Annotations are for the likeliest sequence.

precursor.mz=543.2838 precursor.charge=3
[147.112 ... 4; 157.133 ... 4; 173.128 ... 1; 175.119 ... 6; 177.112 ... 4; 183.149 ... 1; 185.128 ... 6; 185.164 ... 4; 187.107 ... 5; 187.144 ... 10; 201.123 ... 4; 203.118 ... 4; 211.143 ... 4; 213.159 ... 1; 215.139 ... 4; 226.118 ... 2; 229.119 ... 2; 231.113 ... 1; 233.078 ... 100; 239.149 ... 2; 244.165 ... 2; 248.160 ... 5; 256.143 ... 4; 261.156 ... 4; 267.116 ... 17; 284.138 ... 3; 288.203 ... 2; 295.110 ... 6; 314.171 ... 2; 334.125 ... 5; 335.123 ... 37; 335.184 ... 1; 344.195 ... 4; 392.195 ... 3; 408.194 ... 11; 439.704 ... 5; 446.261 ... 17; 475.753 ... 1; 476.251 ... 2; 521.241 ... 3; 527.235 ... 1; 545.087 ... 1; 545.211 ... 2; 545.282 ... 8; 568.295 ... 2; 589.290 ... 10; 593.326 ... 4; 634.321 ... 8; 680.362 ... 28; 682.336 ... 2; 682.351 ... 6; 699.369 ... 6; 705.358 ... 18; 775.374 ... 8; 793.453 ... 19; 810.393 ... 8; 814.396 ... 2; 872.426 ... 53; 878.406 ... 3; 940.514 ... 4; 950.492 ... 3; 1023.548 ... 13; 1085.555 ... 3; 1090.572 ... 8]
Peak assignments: 705.36 [y6], 1090.57 [b10-NH3], 634.32 [y5], 810.39 [b7], 147.11 [y1], 211.14 [b2], 261.16 [y2], 521.24 [y4], 392.20 [y3], 568.30 [b5], 682.34 [b6], 183.15 [a2]
Shortlist:
* LPIDENQLALEMNK (confidence 90%)
PTMs: none; Molecular formula: C70H118N18O24S; Calculated monoisotopic mass: 1626.8287 Da; Precursor error: +0.5 ppm; Share of listed intensity explained: 12%; Cleavages seen: 10 of 13; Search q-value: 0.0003; Taxon: Homo sapiens; Observed mass: 1626.830 Da; Order not fixed by the main ion series: L1-P2, I3-E5

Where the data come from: Organism(s): Homo sapiens. Enzyme used for proteolysis: trypsin. Note that the instrument was Q Exactive.